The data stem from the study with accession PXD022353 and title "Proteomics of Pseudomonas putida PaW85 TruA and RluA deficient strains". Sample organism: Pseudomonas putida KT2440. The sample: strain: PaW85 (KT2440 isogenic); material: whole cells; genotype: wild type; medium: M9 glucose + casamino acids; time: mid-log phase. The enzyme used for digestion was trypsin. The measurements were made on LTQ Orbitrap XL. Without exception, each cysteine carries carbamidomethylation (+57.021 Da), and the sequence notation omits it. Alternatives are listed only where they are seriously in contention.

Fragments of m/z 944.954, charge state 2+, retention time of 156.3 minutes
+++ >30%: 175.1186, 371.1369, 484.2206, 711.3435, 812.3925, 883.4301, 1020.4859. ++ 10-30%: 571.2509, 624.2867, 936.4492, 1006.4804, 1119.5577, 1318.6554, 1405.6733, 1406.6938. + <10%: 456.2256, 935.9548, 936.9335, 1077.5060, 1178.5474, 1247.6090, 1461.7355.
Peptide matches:
1. (-17.03)-QQMLSAQVHATPFYER (confidence 0.99)
Chemical formula: C84H125N23O25S | Monoisotopic mass: 1887.8938 Da | Bonds covered: 10 of 15 | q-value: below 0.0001 | Protein match: Acetyltransferase, GNAT family (PP_4018, Q88FR5) | Taxon: Pseudomonas putida
Fragment annotation:
  175.1186 y1
  711.3435 y5
  812.3925 y6
  883.4301 y7
  1020.4859 y8
  1119.5577 y9
  1247.6090 y10
  1318.6554 y11
  1405.6733 y12
  371.1369 b3
  484.2206 b4
  571.2509 b5
  1006.4804 b9
  1077.5060 b10
  1178.5474 b11
  624.2867 b6-H2O
  456.2256 a4
  935.9548 prec-H2O^2
  936.4492 prec-NH3^2